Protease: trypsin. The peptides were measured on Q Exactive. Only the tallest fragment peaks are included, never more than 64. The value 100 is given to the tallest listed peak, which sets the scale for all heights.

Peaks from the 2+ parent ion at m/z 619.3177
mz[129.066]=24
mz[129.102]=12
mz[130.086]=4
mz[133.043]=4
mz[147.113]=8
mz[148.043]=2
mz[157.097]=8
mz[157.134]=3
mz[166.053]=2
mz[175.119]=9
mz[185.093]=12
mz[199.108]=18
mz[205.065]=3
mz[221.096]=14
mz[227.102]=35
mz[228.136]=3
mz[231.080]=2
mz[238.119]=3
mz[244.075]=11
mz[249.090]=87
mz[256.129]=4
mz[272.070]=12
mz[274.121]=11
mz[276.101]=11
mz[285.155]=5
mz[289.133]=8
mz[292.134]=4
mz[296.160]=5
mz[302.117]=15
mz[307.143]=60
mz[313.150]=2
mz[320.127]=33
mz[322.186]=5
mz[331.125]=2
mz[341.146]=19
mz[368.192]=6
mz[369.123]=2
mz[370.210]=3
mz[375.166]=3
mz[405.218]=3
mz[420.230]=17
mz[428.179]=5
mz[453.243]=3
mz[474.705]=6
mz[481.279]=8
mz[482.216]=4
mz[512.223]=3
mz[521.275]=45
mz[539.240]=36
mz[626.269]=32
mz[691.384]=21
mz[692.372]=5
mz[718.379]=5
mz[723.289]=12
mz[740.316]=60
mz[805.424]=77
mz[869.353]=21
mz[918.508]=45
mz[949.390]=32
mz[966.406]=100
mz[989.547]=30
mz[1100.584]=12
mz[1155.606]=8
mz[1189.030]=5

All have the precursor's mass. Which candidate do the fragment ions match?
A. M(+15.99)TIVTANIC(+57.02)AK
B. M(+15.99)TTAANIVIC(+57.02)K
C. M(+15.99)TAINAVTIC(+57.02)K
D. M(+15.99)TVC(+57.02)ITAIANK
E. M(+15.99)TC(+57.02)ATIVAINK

C, which is M(+15.99)TAINAVTIC(+57.02)K.

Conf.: 0.99
Ions assigned: y(1)-H2O (129.102), y(1)-NH3 (130.086), C(cam) immonium (133.043), y(1) (147.113), b(2)-CH4SO (185.093), a(2) (221.096), internal IN (228.136), b(2)-H2O (231.080), b(2) (249.090), b(3)-CH4SO (256.129), internal IC(+57.02) (274.121), internal NAV (285.155), y(2)-H2O (289.133), a(3) (292.134), b(3)-H2O (302.117), y(2) (307.143), b(3) (320.127), internal AINA (370.210), y(3) (420.230), y(4) (521.275), y(6) (691.384), y(7) (805.424), y(8) (918.508), y(9) (989.547)